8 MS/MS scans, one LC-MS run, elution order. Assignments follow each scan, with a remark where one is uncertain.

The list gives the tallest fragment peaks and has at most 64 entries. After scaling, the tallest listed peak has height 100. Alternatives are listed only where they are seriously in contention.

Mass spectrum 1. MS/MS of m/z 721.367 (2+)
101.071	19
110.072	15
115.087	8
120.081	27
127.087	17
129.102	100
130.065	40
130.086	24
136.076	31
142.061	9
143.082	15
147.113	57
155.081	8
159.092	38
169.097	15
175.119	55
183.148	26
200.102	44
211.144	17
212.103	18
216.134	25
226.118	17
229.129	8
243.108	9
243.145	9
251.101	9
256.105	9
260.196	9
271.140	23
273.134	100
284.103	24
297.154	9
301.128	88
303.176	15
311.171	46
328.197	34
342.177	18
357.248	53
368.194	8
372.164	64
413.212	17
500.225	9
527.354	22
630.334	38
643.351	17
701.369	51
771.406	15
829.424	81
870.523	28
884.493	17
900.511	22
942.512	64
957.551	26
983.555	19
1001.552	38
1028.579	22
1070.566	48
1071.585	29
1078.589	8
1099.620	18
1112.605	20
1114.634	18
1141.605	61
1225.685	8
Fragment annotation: 303.176 y3+ +GGR(+14.02) | 630.334 y7+ | 701.369 y8+ +A | 829.424 y9+ +Q | 942.512 y10+ +I | 1070.566 y11+ +Q | 1141.605 y12+ +A | 301.128 b2+ +NW | 372.164 b3+ +A | 500.225 b4+ +Q | 229.129 y2-NH3+ | 284.103 b2-NH3+ | 273.134 a2+ | 200.102 internal AAG | 271.140 internal QAA | 101.071 Q immonium | 159.092 W immonium
Best hit: NWAQIQAGQAAGGR(+14.02) (75%)

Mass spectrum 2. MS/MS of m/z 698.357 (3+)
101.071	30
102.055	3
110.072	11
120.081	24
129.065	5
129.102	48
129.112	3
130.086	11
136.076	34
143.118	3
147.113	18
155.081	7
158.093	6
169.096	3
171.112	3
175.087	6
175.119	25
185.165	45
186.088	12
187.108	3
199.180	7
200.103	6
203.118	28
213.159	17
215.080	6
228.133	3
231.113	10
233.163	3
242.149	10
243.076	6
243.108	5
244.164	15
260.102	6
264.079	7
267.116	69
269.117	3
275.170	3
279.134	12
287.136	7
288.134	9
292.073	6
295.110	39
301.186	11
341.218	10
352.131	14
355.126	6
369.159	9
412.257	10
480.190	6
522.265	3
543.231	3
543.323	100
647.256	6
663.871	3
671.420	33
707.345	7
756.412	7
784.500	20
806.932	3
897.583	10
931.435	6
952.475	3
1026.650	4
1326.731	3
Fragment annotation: 175.119 y1+ +R | 543.323 y5+ | 671.420 y6+ +K | 784.500 y7+ +L | 897.583 y8+ +L | 1326.731 y12+ | 663.871 y12++ | 756.412 y14++ +GQ | 806.932 y15++ +T | 295.110 b2+ +M(+15.99)F | 352.131 b3+ +G | 480.190 b4+ +Q | 158.093 y1-NH3+ | 231.113 b2-CH4SO+ | 288.134 b3-CH4SO+ | 267.116 a2+ | 143.118 internal GL-CO | 155.081 internal PG | 171.112 internal GL | 186.088 internal GQ | 243.108 internal GQG | 287.136 internal GQT | 101.071 Q immonium | 102.055 E immonium | 120.081 F immonium | 129.112 R immonium
Best hit: M(+15.99)FGQTGQGDQELLKPGLTR isolated at M+1 (99%)

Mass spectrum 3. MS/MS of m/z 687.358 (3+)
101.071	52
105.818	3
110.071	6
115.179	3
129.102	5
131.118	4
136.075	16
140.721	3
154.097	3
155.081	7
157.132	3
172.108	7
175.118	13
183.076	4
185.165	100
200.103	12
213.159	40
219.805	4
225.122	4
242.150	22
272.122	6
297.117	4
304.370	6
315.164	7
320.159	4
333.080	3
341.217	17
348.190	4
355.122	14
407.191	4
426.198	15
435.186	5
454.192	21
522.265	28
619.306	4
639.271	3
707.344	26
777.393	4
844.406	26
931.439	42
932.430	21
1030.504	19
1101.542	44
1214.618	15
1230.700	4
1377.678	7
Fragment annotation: 175.118 y1+ +R | 522.265 y4+ +PSY | 707.344 y6+ +GQ | 844.406 y7+ +H | 931.439 y8+ +S | 1030.504 y9+ +V | 1101.542 y10+ +A | 1214.618 y11+ +I | 1377.678 y12+ +Y | 213.159 b2+ +VL | 341.217 b3+ +Q | 185.165 a2+ | 242.150 internal LQ | 320.159 internal GVY | 348.190 internal YIA | 407.191 internal SGVY | 101.071 Q immonium | 110.071 H immonium | 136.075 Y immonium
Best hit: VLQPSGVYIAVSHGQPSYR isolated at M+2 (70%); or VLQ(+0.98)PSGVYIAVSHGQPSYR isolated at M+1 (20%)
Deamidation and a 13C precursor both add about 1 Da.

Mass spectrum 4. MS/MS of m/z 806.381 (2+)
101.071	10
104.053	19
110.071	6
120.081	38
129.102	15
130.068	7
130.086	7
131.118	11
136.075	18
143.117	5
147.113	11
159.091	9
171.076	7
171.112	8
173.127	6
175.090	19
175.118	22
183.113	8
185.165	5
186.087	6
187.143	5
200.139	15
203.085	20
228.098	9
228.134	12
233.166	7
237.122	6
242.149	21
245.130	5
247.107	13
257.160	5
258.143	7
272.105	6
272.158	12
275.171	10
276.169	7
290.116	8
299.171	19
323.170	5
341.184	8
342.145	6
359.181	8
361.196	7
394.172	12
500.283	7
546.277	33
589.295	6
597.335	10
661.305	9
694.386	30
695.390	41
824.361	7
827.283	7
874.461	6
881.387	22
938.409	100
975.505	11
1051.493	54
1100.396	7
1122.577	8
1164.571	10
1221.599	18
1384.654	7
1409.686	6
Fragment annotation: 175.118 y1+ +R | 361.196 y2+ +W | 546.277 y4+ +AN | 661.305 y5+ +D | 824.361 y6+ +Y | 881.387 y7+ +G | 938.409 y8+ +G | 1051.493 y9+ +L | 1164.571 y10+ +L | 1221.599 y11+ +G | 1409.686 y13+ +ST | 203.085 b2+ +MA | 290.116 b3+ +S | 272.105 b3-H2O+ | 175.090 a2+ | 143.117 internal GL-CO | 171.112 internal GL | 186.087 internal AN | 228.134 internal LGG | 272.158 internal TGL | 104.053 M immonium | 136.075 Y immonium | 159.091 W immonium
Best hit: MASTGLLGGYDANWR (75%)

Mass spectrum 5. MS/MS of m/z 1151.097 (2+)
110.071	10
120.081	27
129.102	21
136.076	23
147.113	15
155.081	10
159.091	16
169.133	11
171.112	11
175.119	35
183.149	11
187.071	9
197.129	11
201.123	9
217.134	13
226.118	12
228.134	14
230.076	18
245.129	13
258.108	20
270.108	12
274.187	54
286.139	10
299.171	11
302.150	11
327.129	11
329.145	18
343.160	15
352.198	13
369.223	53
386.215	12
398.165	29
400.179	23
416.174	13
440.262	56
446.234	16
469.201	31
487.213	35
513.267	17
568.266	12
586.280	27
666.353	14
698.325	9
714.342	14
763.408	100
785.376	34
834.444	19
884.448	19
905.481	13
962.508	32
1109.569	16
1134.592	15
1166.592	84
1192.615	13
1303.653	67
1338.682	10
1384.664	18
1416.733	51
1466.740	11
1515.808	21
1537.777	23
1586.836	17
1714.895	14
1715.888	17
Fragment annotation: 175.119 y1+ +R | 369.223 y3+ +PP | 440.262 y4+ +A | 666.353 y6+ +PE | 763.408 y7+ +P | 834.444 y8+ +A | 905.481 y9+ +A | 962.508 y10+ +G | 1109.569 y11+ +F | 1166.592 y12+ +G | 1303.653 y13+ +H | 1416.733 y14+ +L | 1515.808 y15+ +V | 1586.836 y16+ +A | 1714.895 y17+ +Q | 187.071 b2+ +DA | 258.108 b3+ +A | 329.145 b4+ +A | 416.174 b5+ +S | 487.213 b6+ +A | 586.280 b7+ +V | 714.342 b8+ +Q | 785.376 b9+ +A | 884.448 b10+ +V | 1134.592 b12+ +LH | 1338.682 b14+ +GF | 1466.740 b16+ +GA | 1537.777 b17+ +A | 352.198 y3-NH3+ | 398.165 b5-H2O+ | 469.201 b6-H2O+ | 568.266 b7-H2O+ | 171.112 internal AV | 228.134 internal VQ | 299.171 internal AVQ | 110.071 H immonium | 120.081 F immonium | 1715.888 y17+ M+1
Best hit: DAAASAVQAVLHGFGAAPPEAPPR isolated at M+1 (99%)

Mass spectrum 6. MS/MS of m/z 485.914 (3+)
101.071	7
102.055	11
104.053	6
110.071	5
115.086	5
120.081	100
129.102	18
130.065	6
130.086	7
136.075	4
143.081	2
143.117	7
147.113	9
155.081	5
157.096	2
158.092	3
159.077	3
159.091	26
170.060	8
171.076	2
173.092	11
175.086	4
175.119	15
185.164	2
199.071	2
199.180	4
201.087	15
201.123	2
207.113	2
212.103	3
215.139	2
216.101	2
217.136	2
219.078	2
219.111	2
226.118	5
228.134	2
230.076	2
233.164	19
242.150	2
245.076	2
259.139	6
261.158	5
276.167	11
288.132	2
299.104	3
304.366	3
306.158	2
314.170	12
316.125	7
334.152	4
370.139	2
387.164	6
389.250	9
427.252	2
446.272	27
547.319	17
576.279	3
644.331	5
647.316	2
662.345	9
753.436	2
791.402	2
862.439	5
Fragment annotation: 175.119 y1+ +R | 276.167 y2+ +T | 389.250 y3+ +I | 446.272 y4+ +G | 547.319 y5+ +T | 662.345 y6+ +D | 261.158 b2+ +IF | 576.279 b4+ +WE | 647.316 b5+ +A | 158.092 y1-NH3+ | 259.139 y2-NH3+ | 644.331 y6-H2O+ | 791.402 y7-H2O+ | 862.439 y8-H2O+ | 233.164 a2+ | 159.077 internal TG | 173.092 internal EA-CO | 201.087 internal EA | 215.139 internal IT | 219.111 internal AF | 306.158 internal FW-CO | 334.152 internal FW | 387.164 internal WEA | 102.055 E immonium | 120.081 F immonium | 159.091 W immonium
Best hit: IFWEAFDTGITR (99%)

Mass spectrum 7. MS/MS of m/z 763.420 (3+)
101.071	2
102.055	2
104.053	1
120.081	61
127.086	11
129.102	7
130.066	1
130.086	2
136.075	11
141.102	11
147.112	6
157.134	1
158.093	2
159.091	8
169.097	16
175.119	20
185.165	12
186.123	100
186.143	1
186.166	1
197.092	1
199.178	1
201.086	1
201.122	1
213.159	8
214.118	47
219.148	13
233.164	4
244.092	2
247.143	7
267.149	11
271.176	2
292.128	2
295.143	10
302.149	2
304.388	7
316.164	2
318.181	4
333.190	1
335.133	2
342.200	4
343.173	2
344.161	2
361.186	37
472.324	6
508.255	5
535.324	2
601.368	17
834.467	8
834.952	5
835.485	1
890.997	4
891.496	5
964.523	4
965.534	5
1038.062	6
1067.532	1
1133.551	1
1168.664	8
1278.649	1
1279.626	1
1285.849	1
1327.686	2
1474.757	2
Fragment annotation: 175.119 y1+ +R | 472.324 y4+ +ALL | 601.368 y5+ +E | 1168.664 y10+ | 890.997 y16++ | 964.523 y17++ +F | 1038.062 y18++ +F | 214.118 b2+ +NV | 361.186 b3+ +F | 508.255 b4+ +F | 158.093 y1-NH3+ | 271.176 y2-NH3+ | 197.092 b2-NH3+ | 343.173 b3-H2O+ | 344.161 b3-NH3+ | 186.123 a2+ | 333.190 a3+ | 201.086 internal EA | 219.148 internal VF-CO | 247.143 internal VF | 267.149 internal FF-CO | 295.143 internal FF | 318.181 internal FIG | 342.200 internal LLD | 102.055 E immonium | 120.081 F immonium | 891.496 y16++ M+1
Best hit: NVFFIGATNRPELLDEALLR (90%)

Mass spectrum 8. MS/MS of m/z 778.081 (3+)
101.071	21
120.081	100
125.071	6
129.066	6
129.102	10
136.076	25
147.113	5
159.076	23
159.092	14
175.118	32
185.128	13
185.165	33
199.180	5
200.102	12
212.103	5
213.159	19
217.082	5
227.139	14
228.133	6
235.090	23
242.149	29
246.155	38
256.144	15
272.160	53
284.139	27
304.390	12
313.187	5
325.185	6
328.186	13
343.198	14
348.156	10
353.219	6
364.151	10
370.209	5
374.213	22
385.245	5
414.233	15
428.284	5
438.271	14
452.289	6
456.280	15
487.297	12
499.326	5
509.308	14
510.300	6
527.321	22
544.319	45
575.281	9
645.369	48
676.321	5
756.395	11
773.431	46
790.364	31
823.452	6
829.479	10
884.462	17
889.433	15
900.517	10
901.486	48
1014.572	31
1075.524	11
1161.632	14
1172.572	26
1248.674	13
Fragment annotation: 175.118 y1+ +R | 246.155 y2+ +A | 575.281 y5+ +AEE | 676.321 y6+ +T | 790.364 y7+ +N | 889.433 y8+ +V | 1075.524 y9+ +W | 1172.572 y10+ +P | 213.159 b2+ +VL | 328.186 b3+ +D | 185.165 a2+ | 242.149 internal LGA | 370.209 internal LGAQ | 101.071 Q immonium | 120.081 F immonium | 159.092 W immonium
Best hit: VLDLGAQSIIFPWVNTAEEAR isolated at M+3 (98%)

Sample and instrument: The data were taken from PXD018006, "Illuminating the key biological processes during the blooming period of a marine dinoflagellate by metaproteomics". The sample was taken from Prorocentrum donghaiense. Metaproteomic comparison of field-collected cells of the bloom-forming marine dinoflagellate Prorocentrum donghaiense at non-bloom, mid-bloom and late-bloom stages, asking how high biomass growth is sustained under low CO2 and inorganic nutrients. The deposited runs appear to be high-pH fractions of peptide samples. The sample: material: cells (field phytoplankton); setting: coastal sea, dinoflagellate bloom area; extract: tryptic peptides, high-pH reversed-phase fraction. Protease for the digest: trypsin. Recorded with HCD fragmentation (instrument: Q Exactive HF).